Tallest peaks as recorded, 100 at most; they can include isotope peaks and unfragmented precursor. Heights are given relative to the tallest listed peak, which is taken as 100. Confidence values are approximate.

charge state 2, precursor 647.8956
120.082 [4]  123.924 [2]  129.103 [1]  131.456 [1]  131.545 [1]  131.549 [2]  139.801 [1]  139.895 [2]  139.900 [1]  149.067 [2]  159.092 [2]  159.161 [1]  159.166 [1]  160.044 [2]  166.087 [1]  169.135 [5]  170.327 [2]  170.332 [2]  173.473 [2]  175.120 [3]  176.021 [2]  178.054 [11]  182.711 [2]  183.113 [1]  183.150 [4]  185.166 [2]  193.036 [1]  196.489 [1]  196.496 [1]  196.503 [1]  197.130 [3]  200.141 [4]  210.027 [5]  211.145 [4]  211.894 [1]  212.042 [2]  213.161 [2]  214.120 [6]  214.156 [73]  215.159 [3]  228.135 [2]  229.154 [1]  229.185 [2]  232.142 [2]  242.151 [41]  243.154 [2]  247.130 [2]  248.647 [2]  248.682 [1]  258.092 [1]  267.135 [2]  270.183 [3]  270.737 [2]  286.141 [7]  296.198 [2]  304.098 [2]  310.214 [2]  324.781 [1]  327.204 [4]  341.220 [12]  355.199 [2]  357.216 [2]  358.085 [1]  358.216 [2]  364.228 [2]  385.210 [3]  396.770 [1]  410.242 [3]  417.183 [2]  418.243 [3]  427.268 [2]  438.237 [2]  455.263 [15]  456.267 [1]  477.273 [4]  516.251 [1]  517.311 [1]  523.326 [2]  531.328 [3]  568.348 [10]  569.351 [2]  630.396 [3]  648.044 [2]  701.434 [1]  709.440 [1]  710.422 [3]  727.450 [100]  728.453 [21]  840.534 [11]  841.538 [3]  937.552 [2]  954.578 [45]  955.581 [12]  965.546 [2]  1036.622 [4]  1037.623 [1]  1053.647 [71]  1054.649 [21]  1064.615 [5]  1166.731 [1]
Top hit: [+57.0215]-AIVNIPVLSVGR, 85% / anything else, 15%
Molecular formula: C58H103N17O16
Calculated monoisotopic mass: 1293.7769 Da
Mass error: -0.2 ppm
Cleavages seen: 10 of 11
Order taken from the database: S9-V10
What each peak is: 169.135 [internal PV-CO] | 175.120 [y_1] | 183.150 [internal IP-CO] | 185.166 [internal IV-CO] | 197.130 [internal PV] | 200.141 [internal NI-CO] | 211.145 [internal IP] | 213.161 [internal IV] | 214.120 [internal VN] | 214.156 [a_2] | 215.159 [a_2 M+1] | 228.135 [internal NI] | 232.142 [y_2] | 242.151 [b_2] | 243.154 [b_2 M+1] | 310.214 [internal IPV] | 327.204 [internal IVN] | 341.220 [b_3] | 357.216 [internal LSVG] | 364.228 [y_7++] | 418.243 [y_4] | 427.268 [a_4] | 438.237 [b_4-NH3] | 455.263 [b_4] | 456.267 [b_4 M+1] | 531.328 [y_5] | 568.348 [b_5] | 569.351 [b_5 M+1] | 630.396 [y_6] | 709.440 [y_7-H2O] | 710.422 [y_7-NH3] | 727.450 [y_7] | 728.453 [y_7 M+1] | 840.534 [y_8] | 841.538 [y_8 M+1] | 937.552 [y_9-NH3] | 954.578 [y_9] | 955.581 [y_9 M+1] | 1036.622 [y_10-NH3] | 1037.623 [y_10-NH3 M+1] | 1053.647 [y_10] | 1054.649 [y_10 M+1] | 1166.731 [y_11]

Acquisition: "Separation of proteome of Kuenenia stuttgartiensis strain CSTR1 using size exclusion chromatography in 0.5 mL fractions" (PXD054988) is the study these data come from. The sample was taken from Candidatus Kuenenia stuttgartensis. Sample details: run type: fraction series; strain: CSTR1; material: cell extract; extract: size exclusion fraction F17 (0.5 mL); fraction: F17. Cleaved with trypsin. These are HCD spectra acquired on Orbitrap Fusion.